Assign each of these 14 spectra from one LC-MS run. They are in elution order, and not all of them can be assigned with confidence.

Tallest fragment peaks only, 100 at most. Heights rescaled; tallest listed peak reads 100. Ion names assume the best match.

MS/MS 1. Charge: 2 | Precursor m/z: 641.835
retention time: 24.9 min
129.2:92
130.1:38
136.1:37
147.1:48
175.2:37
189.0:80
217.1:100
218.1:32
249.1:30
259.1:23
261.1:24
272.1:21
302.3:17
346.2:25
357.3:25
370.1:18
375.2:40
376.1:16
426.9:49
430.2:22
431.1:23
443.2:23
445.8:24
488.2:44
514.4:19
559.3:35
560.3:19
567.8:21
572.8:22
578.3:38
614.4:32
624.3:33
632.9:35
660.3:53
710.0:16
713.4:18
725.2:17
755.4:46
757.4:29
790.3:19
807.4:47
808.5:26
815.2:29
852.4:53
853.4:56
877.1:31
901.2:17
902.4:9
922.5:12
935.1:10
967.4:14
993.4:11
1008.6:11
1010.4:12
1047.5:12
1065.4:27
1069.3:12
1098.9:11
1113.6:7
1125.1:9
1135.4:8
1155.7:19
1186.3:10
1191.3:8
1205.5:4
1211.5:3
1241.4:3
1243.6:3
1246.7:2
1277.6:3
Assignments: y1 +K 147.1; y2 +A 218.1; y3 +Q 346.2; y4 +P 443.2; y5 +A 514.4; y8 +PGS 755.4; y9 +P 852.4; y9++ 426.9; b5 430.2; b7 +PP 624.3; b12-NH3 1047.5; b2 or y1-H2O 129.2
Leading candidate: AGGPFPPGSAPQAK as its M+1 isotope, firm
Order not fixed by the main ion series: A1-F5, G8-S9

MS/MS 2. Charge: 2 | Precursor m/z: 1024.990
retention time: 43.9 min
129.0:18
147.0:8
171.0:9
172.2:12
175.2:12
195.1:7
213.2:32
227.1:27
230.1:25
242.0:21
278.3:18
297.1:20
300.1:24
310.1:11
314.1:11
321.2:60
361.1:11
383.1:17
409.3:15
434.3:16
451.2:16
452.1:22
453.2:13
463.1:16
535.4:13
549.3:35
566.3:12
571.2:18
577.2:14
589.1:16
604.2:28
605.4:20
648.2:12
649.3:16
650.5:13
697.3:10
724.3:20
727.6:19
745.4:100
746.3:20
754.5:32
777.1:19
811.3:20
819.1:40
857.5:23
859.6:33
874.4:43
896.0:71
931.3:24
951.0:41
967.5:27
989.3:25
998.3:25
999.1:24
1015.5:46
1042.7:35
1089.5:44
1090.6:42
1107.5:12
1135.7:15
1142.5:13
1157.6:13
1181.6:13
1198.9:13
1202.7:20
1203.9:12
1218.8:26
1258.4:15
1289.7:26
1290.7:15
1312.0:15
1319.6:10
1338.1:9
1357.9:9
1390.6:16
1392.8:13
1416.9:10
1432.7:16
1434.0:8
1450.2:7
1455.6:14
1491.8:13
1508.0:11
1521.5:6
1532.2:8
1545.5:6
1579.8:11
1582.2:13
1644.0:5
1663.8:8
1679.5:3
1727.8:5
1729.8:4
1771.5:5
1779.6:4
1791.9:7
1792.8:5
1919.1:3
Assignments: y1 +K 147.0; y3 +SS 321.2; y4 +L 434.3; y5 +D 549.3; y6 +V 648.2; y7 +P 745.4; y8 +E 874.4; y10 +SQ 1089.5; y11 +I 1202.7; y12 +S 1289.7; y13 +T 1390.6; y14 +T 1491.8; y17++ +PDS 896.0; b16 1727.8; y1-H2O 129.0; y8-NH3 857.5; b4-H2O 452.1; a2 230.1; precursor-H2O++ 1015.5; y7 isotope 746.3; y11 isotope 1203.9; y12 isotope 1290.7
Leading candidate: QEPDSTTSISQEPVDLSSK as its M+1 isotope, firm
Order not fixed by the main ion series: Q1-E2, P3-S5, S10-Q11

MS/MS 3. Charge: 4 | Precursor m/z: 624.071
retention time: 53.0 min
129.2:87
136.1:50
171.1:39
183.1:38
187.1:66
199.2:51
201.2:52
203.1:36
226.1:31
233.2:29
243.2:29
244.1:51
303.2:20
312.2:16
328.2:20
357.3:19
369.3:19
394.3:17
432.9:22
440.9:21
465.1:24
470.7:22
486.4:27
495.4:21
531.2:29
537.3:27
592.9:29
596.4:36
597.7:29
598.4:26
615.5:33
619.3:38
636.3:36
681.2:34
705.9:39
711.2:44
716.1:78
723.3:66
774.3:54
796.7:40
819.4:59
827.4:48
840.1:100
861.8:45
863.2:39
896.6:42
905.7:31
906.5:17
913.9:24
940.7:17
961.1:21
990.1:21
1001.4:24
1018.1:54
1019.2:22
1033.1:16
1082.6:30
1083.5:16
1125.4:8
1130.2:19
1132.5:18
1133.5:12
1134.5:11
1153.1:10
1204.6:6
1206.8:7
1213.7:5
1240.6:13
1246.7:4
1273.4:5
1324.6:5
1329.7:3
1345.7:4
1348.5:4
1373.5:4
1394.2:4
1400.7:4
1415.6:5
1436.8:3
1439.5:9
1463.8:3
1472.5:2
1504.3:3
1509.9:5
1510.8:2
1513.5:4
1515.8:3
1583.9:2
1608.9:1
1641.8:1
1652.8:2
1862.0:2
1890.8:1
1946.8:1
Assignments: -
Leading candidate: not identified

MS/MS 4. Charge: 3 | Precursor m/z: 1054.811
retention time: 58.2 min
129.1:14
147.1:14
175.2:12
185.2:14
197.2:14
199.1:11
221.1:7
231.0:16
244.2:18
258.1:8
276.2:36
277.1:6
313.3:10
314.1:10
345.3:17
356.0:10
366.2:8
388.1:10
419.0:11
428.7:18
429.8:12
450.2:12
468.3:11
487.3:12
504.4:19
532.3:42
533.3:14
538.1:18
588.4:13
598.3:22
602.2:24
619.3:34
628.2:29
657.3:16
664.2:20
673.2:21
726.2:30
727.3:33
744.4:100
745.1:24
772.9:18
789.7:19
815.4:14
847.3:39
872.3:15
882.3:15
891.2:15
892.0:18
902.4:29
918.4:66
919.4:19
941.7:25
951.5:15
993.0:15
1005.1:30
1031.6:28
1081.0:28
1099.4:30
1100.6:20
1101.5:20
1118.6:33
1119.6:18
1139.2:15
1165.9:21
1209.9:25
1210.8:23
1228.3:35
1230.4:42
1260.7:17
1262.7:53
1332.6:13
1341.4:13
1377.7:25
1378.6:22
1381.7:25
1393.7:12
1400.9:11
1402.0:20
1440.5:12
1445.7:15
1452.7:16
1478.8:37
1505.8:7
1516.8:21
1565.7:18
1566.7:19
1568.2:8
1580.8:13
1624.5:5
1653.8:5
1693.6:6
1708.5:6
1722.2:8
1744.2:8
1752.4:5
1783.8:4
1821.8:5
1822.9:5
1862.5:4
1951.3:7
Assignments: y1 +R 175.2; y2 +T 276.2; y4 +EV 504.4; y5 +D 619.3; y7 +EV 847.3; y8 +A 918.4; y9 +L 1031.6; y10 +S 1118.6; y12 +GS 1262.7; y13 +N[Deamidated] 1377.7; y14 +T 1478.8; y15 +S 1565.7; y16 +Q 1693.6; y17 +Q 1821.8; y22++ 1209.9; b5 602.2; b6 +A 673.2; b7 +A 744.4; b10 +PEE 1099.4; b12 +LE 1341.4; y2-H2O 258.1; b7-NH3 727.3; b13-NH3 1452.7; b2 or b4++ 244.2; b4 or y4-NH3 487.3; y8 isotope 919.4; y10 isotope 1119.6; y13 isotope 1378.6; y15 isotope 1566.7; y17 isotope 1822.9
Leading candidate: KDNEDAAPEELEQQSTN[Deamidated]GSSLAEVDEVTR, firm
Order not fixed by the main ion series: K1-D5, P8-E10, L11-E12, G18-S19, E23-V24, E26-V27

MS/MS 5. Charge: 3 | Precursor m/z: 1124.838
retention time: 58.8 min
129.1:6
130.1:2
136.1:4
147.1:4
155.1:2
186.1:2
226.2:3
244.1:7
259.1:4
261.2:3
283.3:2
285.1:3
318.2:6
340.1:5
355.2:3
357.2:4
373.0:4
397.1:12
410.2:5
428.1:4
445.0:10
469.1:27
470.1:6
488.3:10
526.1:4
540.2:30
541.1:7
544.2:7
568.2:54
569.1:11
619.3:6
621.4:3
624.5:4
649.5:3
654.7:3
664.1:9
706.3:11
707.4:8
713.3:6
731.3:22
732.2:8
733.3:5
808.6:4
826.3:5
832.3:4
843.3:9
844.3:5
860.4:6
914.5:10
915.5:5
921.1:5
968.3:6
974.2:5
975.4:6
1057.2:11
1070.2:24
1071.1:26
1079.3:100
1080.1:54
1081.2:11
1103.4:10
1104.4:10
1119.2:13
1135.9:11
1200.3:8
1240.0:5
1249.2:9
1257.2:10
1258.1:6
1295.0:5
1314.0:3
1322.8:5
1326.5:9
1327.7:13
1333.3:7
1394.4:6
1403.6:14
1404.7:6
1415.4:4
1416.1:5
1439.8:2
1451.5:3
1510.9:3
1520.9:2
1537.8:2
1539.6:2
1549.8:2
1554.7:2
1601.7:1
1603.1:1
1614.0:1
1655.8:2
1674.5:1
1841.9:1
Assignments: y1 +K 147.1; y2 +N 261.2; y3 +G 318.2; y5 +GL 488.3; y6 +M 619.3; y7 +S 706.3; y8 +H 843.3; y9 +A 914.5; y12 +HFQ 1326.5; y12++ 664.1; y13 +L 1439.8; y20++ 1079.3; y21++ +I 1135.9; y22++ +E 1200.3; y23++ +N 1257.2; y25++ +YE[Cation:Al] 1415.4; b3 +SGN 259.1; b5 +AD 445.0; b6 +V 544.2; b8 +YE[Cation:Al] 860.4; b9 +N 974.2; b10 +E 1103.4; y1-H2O 129.1; y2-NH3 244.1; y8-NH3 826.3; b5-NH3 428.1; b6-H2O 526.1; y20-H2O++ or b30-H2O+++ 1070.2; precursor-H2O+++ 1119.2; Imm-Y 136.1; y8 isotope 844.3; y9 isotope 915.5
Leading candidate: SGNADVYENEIPGGQYTNLHFQAHSMGLGNK with an aluminium ion in place of three protons (+23.958 Da) (unlocalised), good

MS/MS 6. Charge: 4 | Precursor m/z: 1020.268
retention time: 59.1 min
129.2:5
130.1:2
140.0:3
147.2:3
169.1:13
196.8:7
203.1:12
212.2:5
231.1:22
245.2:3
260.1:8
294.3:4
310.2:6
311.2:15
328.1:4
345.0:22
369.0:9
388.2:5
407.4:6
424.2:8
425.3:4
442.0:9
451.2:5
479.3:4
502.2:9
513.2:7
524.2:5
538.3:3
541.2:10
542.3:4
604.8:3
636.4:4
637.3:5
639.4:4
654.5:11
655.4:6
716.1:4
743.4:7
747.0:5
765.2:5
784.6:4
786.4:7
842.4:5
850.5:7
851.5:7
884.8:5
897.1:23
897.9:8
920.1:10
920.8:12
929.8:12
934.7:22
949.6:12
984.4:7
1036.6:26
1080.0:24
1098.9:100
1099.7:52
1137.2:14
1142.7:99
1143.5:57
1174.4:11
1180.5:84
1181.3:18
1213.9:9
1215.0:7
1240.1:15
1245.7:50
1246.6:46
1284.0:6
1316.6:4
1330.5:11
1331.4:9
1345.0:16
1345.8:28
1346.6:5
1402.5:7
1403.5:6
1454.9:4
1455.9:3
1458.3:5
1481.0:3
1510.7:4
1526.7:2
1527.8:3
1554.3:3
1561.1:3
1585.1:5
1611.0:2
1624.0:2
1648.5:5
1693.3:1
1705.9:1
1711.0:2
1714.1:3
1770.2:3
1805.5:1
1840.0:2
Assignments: y1 +K 147.2; y2 +L 260.1; y3 +Q 388.2; y4 +N 502.2; y6 +QI 743.4; y15 1527.8; y19 1840.0; y19++ 920.8; y28++ 1402.5; y32+++ 1080.0; y33+++ +G 1098.9; y34+++ +M 1142.7; y37+++ +PVL 1245.7; b2 +TE 231.1; b3 +N 345.0; b4 +P 442.0; b5 +V 541.2; b6 +L 654.5; b8 +MG 842.4; y1-H2O 129.2; y15-NH3 1510.7; b3-NH3 328.1; b4-H2O 424.2; b5-NH3 524.2; b6-H2O 636.4; b6-NH3 637.3; a2 203.1; a5 513.2; b5 isotope 542.3; b6 isotope 655.4
Leading candidate: TENPVLMGMSSQNGQLRGPLKPSAGPGGGGTQTQ[Deamidated]QINQLK, tentative or TENPVLMGMSSQNGQLRGPLKPSAGPGGGGTQ[Deamidated]TQQINQLK, speculative or TENPVLMGMSSQN[Deamidated]GQLRGPLKPSAGPGGGGTQTQQINQLK, speculative
The peaks do not settle the modification site.

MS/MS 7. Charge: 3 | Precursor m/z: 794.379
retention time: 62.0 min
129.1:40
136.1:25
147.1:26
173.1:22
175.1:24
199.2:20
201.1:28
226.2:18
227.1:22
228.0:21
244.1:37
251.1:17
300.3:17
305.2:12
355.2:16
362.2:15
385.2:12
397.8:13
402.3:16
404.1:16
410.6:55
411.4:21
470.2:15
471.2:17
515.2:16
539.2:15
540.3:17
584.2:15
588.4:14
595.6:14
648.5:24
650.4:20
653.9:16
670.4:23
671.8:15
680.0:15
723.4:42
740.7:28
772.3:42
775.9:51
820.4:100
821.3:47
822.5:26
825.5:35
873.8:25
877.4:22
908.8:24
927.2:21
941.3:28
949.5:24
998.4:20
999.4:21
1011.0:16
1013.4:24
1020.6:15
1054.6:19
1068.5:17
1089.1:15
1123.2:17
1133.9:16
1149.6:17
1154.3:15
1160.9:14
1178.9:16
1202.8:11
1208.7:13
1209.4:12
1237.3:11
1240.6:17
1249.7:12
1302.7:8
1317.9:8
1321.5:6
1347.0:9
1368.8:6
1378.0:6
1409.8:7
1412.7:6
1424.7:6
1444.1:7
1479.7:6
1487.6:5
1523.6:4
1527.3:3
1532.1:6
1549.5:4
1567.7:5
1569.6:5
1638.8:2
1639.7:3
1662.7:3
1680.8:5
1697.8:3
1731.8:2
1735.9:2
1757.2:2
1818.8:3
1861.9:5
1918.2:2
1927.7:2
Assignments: y1 +K 147.1; y3 +AS 305.2; y5 +FS 539.2; y7 +PS 723.4; y7++ 362.2; y8 +P 820.4; y8++ 410.6; y9 +E 949.5; y10 +A 1020.6; y12 +ST 1208.7; y22++ 1133.9; b2 +LS 201.1; b17++ 877.4; y1-H2O 129.1; y18-H2O 1861.9; b4-H2O 385.2; b14-H2O 1412.7; b16-H2O 1638.8; b16-NH3 1639.7; b17-H2O 1735.9; a2 173.1; y8 isotope 821.3
Leading candidate: LSDSPEQDSLVSTAEPPSFSASK as its M+2 isotope, firm
Order not fixed by the main ion series: D3-V11, S12-T13, F19-S20, A21-S22

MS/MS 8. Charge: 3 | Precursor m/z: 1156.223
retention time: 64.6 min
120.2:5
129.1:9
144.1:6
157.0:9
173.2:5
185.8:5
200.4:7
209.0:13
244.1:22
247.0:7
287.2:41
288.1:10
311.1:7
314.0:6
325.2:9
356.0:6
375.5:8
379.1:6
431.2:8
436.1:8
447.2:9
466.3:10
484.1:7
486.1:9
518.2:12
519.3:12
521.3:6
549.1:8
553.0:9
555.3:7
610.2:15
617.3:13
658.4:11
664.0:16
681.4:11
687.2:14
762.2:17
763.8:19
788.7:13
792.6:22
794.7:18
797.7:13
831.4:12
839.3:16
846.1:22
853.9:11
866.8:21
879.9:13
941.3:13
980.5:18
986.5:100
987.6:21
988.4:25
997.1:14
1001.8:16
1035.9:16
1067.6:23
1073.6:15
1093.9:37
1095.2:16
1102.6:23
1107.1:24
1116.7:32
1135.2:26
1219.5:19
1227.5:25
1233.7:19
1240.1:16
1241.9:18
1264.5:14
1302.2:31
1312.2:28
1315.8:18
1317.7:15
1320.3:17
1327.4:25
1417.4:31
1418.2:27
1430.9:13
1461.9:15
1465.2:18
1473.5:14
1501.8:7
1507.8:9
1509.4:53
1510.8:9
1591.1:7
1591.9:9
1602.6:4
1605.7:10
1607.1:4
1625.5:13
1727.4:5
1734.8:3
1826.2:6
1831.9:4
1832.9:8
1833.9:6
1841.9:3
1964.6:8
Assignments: y4 519.3; y9 986.5; y11 +LQ 1227.5; y14 +QYS 1605.7; y15 +E 1734.8; y16 +P 1831.9; y17++ +K 980.5; y18++ +W 1073.6; y24++ 1417.4; y26++ +AL 1509.4; y27++ +Y 1591.1; b3 +TGQ 287.2; b3++ 144.1; b5 +YA 521.3; b11 1264.5; b13 +GW 1507.8; b15++ +KP 866.8; b25++ 1418.2; y1-H2O 157.0; y29-H2O+++ 1116.7; b6-NH3 617.3; y9 isotope 987.6
Leading candidate: TGQYALYQN[Deamidated]SHGWKPEQYSLQPGAEISAWR, speculative or TGQYALYQNSHGWKPEQYSLQ[Deamidated]PGAEISAWR, speculative or TGQYALYQ[Deamidated]NSHGWKPEQYSLQPGAEISAWR, speculative or TGQYALYQNSHGWKPEQ[Deamidated]YSLQPGAEISAWR, speculative
The peaks do not settle the modification site.

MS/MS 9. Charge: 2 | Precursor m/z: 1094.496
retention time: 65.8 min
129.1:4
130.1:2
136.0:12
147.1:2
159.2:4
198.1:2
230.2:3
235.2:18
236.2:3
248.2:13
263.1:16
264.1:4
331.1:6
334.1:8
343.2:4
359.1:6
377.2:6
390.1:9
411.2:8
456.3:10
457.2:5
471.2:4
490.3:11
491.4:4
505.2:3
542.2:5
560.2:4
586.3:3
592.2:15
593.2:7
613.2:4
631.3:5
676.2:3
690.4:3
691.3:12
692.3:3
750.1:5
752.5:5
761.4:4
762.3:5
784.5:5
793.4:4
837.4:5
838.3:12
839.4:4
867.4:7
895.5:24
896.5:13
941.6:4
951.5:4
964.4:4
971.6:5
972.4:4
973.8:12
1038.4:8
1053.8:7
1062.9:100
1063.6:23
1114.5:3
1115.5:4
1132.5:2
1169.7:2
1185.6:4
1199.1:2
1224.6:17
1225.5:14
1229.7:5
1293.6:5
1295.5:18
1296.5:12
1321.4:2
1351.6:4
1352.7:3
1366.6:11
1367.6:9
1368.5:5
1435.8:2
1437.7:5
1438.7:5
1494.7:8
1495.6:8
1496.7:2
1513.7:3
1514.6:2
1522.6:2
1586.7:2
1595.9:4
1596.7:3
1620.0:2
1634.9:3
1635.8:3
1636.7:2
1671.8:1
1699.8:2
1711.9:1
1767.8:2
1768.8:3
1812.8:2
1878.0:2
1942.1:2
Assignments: y3 +HAY 390.1; y4 +N[Deamidated] 505.2; y5 +S 592.2; y6 +V 691.3; y7 +F 838.3; y8 +L 951.5; y9 +S 1038.4; y11 +GE 1224.6; y12 +A 1295.5; y13 +A 1366.6; y14 +A 1437.7; y15 +G 1494.7; y18 +GDT 1767.8; b2 +YV 263.1; b3 +A 334.1; b6 +SGD 593.2; b11 964.4; b17 1596.7; b7-H2O 676.2; b13-H2O 1132.5; a2 235.2; y6 isotope 692.3; y7 isotope 839.4; y11 isotope 1225.5; y12 isotope 1296.5; y13 isotope 1367.6; y14 isotope 1438.7; y15 isotope 1495.6
Leading candidate: YVASGDTGAAAGESLFVSN[Deamidated]HAY, firm
Order not fixed by the main ion series: Y1-V2, G5-D6, G12-E13, H20-Y22

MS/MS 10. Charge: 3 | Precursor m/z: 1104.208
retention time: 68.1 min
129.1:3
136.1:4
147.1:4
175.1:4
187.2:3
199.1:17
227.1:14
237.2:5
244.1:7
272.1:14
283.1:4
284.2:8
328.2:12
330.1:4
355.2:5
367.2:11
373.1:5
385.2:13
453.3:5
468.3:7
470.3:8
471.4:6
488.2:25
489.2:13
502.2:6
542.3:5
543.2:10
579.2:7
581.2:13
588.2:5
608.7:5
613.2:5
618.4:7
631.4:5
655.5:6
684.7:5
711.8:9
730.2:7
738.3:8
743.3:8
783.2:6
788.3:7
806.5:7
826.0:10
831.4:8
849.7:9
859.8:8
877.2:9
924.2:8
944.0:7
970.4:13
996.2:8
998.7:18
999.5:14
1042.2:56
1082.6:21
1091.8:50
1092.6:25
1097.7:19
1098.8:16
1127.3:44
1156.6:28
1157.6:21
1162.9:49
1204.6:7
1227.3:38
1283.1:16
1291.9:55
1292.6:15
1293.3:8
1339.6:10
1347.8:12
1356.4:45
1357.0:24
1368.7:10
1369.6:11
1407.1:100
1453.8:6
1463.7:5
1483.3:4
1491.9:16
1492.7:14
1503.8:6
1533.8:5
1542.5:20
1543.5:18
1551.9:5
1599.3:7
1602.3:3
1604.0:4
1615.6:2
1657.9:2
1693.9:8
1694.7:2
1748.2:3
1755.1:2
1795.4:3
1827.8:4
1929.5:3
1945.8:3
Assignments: -
Leading candidate: no peptide assigned

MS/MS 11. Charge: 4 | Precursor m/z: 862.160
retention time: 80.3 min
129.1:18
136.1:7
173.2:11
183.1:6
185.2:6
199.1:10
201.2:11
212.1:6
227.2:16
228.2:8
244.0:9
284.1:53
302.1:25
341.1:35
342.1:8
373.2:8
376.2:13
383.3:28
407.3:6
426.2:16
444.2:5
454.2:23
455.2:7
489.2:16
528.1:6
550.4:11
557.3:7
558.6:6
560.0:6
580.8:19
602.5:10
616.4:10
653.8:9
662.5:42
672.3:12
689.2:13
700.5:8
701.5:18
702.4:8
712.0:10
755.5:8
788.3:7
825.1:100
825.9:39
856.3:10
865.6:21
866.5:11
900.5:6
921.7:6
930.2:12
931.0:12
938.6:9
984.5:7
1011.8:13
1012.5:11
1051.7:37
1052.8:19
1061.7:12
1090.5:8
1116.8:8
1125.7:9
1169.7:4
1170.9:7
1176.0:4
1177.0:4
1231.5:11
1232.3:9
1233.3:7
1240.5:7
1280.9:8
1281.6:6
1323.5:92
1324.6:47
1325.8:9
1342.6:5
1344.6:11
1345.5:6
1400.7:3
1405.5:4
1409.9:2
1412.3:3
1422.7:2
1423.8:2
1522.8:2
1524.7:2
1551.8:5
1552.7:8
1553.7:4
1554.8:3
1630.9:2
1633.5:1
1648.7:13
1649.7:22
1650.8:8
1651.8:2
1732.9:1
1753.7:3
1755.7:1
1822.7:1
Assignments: y8++ 454.2; y10 +DF 1169.7; y11 +A 1240.5; y14 +PLT 1551.8; y15 +P 1648.7; y15++ 825.1; y15+++ 550.4; y17++ +NL 938.6; y19++ +PE 1051.7; y19+++ 701.5; b3 +SHC[Trioxidation] 376.2; b4 +I 489.2; b5 +A 560.0; b6 +E 689.2; b7 +V 788.3; b10++ +EKD 580.8; b11 +A 1231.5; b11++ 616.4; b12 +I 1344.6; y1-H2O 129.1; y12-H2O 1323.5; b13-H2O 1423.8; b14-H2O 1552.7; y12-H2O isotope 1324.6; b12 isotope 1345.5
Leading candidate: SHC[Trioxidation]IAEVEKDAIPENLPPLTADFAEDKDVCK, good
Order not fixed by the main ion series: S1-C3, E8-D10, P13-E14, N15-L16, P18-T20, D22-F23, A24-K31

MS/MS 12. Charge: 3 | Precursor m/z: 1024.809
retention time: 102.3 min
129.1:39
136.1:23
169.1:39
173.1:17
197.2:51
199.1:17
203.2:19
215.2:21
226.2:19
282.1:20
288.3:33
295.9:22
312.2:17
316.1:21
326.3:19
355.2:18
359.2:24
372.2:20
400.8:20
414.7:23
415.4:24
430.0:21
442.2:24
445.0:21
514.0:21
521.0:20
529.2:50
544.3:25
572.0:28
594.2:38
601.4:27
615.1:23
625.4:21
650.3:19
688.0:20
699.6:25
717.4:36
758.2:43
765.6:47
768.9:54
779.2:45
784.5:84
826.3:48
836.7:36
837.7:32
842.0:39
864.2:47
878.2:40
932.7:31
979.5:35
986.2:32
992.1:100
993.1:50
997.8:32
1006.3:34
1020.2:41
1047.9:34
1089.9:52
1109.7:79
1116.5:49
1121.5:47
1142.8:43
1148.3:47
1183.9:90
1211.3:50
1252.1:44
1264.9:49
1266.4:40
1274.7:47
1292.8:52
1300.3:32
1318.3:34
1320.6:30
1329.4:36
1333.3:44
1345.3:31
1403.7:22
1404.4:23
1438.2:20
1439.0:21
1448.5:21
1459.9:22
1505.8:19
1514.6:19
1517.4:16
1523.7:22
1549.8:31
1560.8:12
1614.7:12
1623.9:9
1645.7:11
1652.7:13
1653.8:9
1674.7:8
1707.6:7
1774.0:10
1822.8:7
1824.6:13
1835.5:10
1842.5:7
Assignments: y2 +LR 288.3; y6 717.4; y8 +YV 979.5; y9 +H 1116.5; y15 1674.7; y20++ 1121.5; y23++ +GN[Deamidated]D 1264.9; y24++ +E 1329.4; y26++ +AF 1439.0; y27+++ +P 992.1; b2 +VP 197.2; b4 +AF 415.4; b5 +E 544.3; b6 +G 601.4; b15 1614.7; b20++ 1047.9; a2 169.1; Imm-Y 136.1
Leading candidate: VPAFEGN[Deamidated]DGFCLFESSAIAHYVANDELR, tentative or VPAFEGNDGFCLFESSAIAHYVANDELR as its M+1 isotope, speculative
The 1 Da shift has two readings: isotope or deamidation.

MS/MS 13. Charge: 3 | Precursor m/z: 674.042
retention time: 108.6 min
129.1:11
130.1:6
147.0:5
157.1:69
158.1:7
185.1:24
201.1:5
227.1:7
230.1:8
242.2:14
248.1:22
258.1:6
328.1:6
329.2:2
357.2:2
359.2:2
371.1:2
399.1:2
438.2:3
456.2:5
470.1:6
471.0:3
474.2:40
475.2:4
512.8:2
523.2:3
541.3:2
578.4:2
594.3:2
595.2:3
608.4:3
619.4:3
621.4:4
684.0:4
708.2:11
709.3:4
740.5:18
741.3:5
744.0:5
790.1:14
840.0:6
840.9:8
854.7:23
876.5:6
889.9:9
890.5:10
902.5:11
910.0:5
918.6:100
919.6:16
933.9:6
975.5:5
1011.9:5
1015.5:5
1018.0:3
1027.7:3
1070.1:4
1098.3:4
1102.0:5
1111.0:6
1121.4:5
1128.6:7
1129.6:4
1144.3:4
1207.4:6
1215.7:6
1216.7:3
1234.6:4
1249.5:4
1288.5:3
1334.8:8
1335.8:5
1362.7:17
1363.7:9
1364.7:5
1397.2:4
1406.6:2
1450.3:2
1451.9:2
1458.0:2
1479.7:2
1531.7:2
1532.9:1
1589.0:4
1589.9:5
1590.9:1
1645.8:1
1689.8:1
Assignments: y1 +K 147.0; y2 +T 248.1; y4 +PQ[Deamidated] 474.2; y5 +F 621.4; y6 +S 708.2; y10++ 619.4; y11++ +E 684.0; y12 +L 1479.7; y12++ 740.5; y13++ +V 790.1; y14++ +E 854.7; y15++ +A 889.9; y16++ +G 918.6; b2 +AL 185.1; b3 +G 242.2; b6 +AEV 541.3; y1-H2O 129.1; y2-H2O 230.1; y3-H2O 359.2; b6-H2O 523.2; a2 157.1; y4 isotope 475.2; y6 isotope 709.3
Leading candidate: ALGAEVLERLFLSFPQ[Deamidated]TK, firm
Order not fixed by the main ion series: A1-L2, R9-L12, P15-Q16

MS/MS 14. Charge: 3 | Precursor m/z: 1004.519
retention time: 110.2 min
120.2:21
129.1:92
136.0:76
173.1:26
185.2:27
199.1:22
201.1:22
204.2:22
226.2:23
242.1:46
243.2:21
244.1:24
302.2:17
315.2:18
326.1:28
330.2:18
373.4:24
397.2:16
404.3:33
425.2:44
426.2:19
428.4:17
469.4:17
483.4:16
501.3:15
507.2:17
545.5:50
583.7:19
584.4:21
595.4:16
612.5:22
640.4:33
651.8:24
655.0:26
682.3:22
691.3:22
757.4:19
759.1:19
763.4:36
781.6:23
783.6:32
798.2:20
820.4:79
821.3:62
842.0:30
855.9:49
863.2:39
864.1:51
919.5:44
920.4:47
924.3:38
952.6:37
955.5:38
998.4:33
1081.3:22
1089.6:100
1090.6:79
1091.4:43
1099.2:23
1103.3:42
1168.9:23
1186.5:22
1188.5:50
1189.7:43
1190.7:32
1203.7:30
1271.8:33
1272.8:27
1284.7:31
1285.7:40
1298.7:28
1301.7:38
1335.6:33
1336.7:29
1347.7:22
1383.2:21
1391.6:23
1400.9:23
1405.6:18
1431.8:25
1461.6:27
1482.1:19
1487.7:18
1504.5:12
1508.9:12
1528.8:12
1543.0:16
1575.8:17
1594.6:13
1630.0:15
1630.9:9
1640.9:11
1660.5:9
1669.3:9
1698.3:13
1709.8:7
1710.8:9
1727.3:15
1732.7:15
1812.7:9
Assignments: y2 +GK 204.2; y9 952.6; y10 +H 1089.6; y10++ 545.5; y11 +V 1188.5; y12 +L 1301.7; y24++ 1335.6; b2 +LQ 242.1; b10++ 583.7; b14 1594.6; b14++ 798.2; b15 +D 1709.8; b15++ 855.9; b21++ 1186.5; b26+++ 955.5; y1-H2O 129.1; y3-H2O 315.2; y4 or b7++ 404.3; y6 or b11++ 640.4; b6-NH3 or b12++ 691.3; precursor-H2O+++ 998.4; y10 isotope 1090.6; b15 isotope 1710.8
Leading candidate: LQVEHTVTEEITDVDLVHAQIHVAEGK as its M+1 isotope, tentative or LQ[Deamidated]VEHTVTEEITDVDLVHAQIHVAEGK, speculative

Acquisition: Biological source: Xenopus laevis. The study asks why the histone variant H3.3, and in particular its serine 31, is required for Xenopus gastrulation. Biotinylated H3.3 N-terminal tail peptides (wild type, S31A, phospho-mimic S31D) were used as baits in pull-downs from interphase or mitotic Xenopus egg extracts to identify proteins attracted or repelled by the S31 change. Sample details: material: egg extract; extract: biotinylated H3.3 N-terminal tail peptide pull-down, streptavidin beads. Protein cleavage by trypsin. Acquisition details: instrument Orbitrap Fusion, fragmentation HCD. Fragment masses are of low resolution, good to about 0.5 m/z.